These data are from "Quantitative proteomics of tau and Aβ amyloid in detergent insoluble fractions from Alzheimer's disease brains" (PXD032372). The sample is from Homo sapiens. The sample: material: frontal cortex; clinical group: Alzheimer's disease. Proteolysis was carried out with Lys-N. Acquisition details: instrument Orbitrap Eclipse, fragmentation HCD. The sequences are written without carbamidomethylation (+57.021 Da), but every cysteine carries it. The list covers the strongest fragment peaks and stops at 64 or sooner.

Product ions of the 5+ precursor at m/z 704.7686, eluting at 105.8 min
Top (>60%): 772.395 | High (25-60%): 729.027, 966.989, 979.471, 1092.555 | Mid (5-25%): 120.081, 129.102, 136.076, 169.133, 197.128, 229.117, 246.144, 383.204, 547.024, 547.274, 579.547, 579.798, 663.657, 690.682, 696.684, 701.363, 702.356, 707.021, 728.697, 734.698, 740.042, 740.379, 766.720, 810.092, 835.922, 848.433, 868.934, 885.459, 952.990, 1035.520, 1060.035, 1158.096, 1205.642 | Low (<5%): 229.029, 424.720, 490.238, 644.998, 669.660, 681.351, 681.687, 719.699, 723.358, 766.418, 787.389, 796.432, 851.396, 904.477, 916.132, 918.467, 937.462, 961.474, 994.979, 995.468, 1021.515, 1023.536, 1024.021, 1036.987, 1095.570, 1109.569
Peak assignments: 120.08: immonium F | 136.08: immonium Y | 169.13: internal PV-28 | 197.13: internal PV | 229.12: y2-17 | 246.14: y2 | 383.20: y3 | 424.72: b7^2 | 490.24: b8^2 | 701.36: b6 | 707.02: y19^3 | 772.40: y21^3 | 810.09: y22^3 | 848.43: b7 | 979.47: b8 | 1060.04: y19^2 | 1092.56: b9 | 1109.57: b20^2 | 1158.10: y21^2 | 1205.64: b10
Best hit: KLAMQEFMILPVGAANFREAMRIGAEVYHNL [high, 90%]
PTMs: none
Calculated monoisotopic mass: 3518.7989 Da
Precursor error: +2.2 ppm
Intensity explained: 48%
Bonds covered: 9 of 30
Observed mass: 3518.807 Da
Order not shown by the fragments: K1-E6, P11-V12, G13-A20, M21-Y28, N30-L31